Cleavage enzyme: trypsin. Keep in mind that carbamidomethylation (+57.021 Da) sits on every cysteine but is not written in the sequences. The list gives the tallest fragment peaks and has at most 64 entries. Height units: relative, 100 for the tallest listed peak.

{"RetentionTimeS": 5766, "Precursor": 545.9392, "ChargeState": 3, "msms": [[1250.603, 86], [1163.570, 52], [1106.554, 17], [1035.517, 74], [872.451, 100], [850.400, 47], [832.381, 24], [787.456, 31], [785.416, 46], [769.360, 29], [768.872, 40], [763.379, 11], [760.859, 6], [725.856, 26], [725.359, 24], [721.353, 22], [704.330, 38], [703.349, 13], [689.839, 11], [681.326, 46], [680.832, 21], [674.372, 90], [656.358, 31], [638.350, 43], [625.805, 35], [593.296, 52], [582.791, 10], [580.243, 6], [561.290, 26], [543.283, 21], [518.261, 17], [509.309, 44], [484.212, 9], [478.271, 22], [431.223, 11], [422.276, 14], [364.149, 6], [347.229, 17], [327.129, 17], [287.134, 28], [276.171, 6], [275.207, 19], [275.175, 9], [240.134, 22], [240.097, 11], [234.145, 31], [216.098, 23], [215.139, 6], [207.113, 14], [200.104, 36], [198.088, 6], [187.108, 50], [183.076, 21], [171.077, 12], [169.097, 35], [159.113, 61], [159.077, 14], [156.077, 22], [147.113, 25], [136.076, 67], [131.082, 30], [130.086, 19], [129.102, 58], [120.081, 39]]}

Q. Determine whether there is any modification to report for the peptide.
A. None to report.

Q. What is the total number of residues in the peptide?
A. The peptide has 15 residues.

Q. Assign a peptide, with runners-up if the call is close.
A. VSAQSGAYSFESFKK
Certainty: 0.99
Close rivals: -

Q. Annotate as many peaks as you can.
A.
872.451,y7
1250.603,y11
1035.517,y8
136.076,imm. Y
159.113,a2
129.102,y1-H2O
1163.570,y10
187.108,b2
785.416,y6
681.326,y12-NH3++
509.309,y4
638.350,y5
768.872,y14++
120.081,imm. F
200.104,int. AQ
625.805,y11++
169.097,b2-H2O
131.082,int. SA-CO
287.134,int. SAQ
725.856,y13++ 13C
147.113,y1
725.359,y13++
216.098,int. QS
240.134,b3-H2O
680.832,y12-H2O++
130.086,y1-NH3
275.207,y2
518.261,y8++
1106.554,y9
159.077,int. SA
422.276,y3
689.839,y12++
198.088,int. QS-H2O
276.171,int. FK
364.149,int. SFE

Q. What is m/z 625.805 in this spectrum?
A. Peak at m/z 625.805, assigned y11++: the last 11 residues (SGAYSFESFKK), charge 2+.

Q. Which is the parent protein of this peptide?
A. 4-hydroxythreonine-4-phosphate dehydrogenase (pdxA, O26103, Helicobacter pylori), residues 79 to 93.

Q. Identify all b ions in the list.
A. b2.